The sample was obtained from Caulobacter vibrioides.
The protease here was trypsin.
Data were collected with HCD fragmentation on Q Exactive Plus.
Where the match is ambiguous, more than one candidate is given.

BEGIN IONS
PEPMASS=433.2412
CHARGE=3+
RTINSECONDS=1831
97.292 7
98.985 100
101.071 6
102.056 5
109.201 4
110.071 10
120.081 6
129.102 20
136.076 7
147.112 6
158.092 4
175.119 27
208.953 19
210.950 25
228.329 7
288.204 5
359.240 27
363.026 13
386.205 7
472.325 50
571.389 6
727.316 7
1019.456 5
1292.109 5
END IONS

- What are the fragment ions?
  y1 +R at 175.119, y2 +L at 288.204, y3 +A at 359.240, y4 +L at 472.325, y5 +V at 571.389, b4 at 386.205, b7 +PDE at 727.316, y1-NH3 at 158.092, Imm-E at 102.056

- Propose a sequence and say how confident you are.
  {"AKADPDEVLALR": "very strong, 98%"}

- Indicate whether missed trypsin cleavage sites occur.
  1; cleavage was missed after K2.